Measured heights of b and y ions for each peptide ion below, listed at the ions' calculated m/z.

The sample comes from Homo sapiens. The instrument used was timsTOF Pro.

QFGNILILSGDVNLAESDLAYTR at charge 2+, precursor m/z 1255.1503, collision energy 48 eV
<peaks>
439.230 : 156 [y3]
447.199 : 999 [b4]
510.267 : 796 [y4]
560.283 : 187 [b5]
623.351 : 390 [y5]
673.367 : 593 [b6]
786.451 : 640 [b7]
899.535 : 531 [b8]
954.453 : 562 [y8]
986.567 : 390 [b9]
1025.490 : 156 [y9]
1158.615 : 375 [b11]
1252.617 : 156 [y11]
1257.684 : 546 [b12]
1523.734 : 156 [y14]
1610.766 : 453 [y15]
</peaks>

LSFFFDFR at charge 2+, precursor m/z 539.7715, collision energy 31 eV
<peaks>
322.187 : 999 [y2]
437.214 : 163 [y3]
584.283 : 614 [y4]
731.351 : 950 [y5]
878.420 : 592 [y6]
965.452 : 396 [y7]
</peaks>

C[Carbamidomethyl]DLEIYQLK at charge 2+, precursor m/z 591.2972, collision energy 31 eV
<peaks>
260.197 : 172 [y2]
276.065 : 439 [b2]
388.255 : 427 [y3]
389.149 : 372 [b3]
518.192 : 61 [b4]
551.319 : 455 [y4]
631.276 : 117 [b5]
664.403 : 999 [y5]
793.445 : 461 [y6]
906.529 : 183 [y7]
1021.556 : 178 [y8]
1035.482 : 261 [b8]
</peaks>

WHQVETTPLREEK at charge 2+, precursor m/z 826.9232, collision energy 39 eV
<peaks>
324.146 : 999 [b2]
405.198 : 741 [y3]
452.204 : 258 [b3]
551.273 : 783 [b4]
561.299 : 247 [y4]
680.315 : 258 [b5]
771.436 : 247 [y6]
781.363 : 247 [b6]
872.484 : 247 [y7]
882.410 : 124 [b7]
973.531 : 721 [y8]
1092.547 : 494 [b9]
1102.574 : 484 [y9]
1201.642 : 721 [y10]
1248.648 : 412 [b10]
1329.701 : 443 [y11]
</peaks>

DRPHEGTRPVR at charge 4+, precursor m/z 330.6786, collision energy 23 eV
<peaks>
264.174 : 751 [y4^2+]
272.135 : 469 [b2]
274.187 : 523 [y2]
343.209 : 664 [y6^2+]
346.659 : 261 [b6^2+]
371.240 : 999 [y3]
407.730 : 67 [y7^2+]
476.260 : 523 [y8^2+]
506.247 : 436 [b4]
685.410 : 80 [y6]
692.311 : 67 [b6]
</peaks>

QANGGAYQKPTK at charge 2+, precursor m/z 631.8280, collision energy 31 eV
<peaks>
248.160 : 512 [y2]
345.213 : 743 [y3]
371.167 : 464 [b4]
473.308 : 999 [y4]
601.367 : 424 [y5]
662.289 : 104 [b7]
764.430 : 464 [y6]
835.467 : 184 [y7]
892.489 : 88 [y8]
949.510 : 168 [y9]
1063.553 : 208 [y10]
1134.590 : 168 [y11]
</peaks>

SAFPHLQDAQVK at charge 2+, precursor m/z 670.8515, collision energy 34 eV
<peaks>
306.145 : 267 [b3]
445.277 : 267 [y4]
540.257 : 999 [b5]
560.304 : 267 [y5]
653.341 : 372 [b6]
688.362 : 325 [y6]
781.399 : 465 [b7]
801.446 : 116 [y7]
1035.558 : 685 [y9]
</peaks>

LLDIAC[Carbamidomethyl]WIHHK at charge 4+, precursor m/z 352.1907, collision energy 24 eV
<peaks>
227.175 : 999 [b2]
284.172 : 779 [y2]
342.202 : 925 [b3]
421.231 : 735 [y3]
440.716 : 588 [y6^2+]
455.286 : 162 [b4]
534.315 : 602 [y4]
</peaks>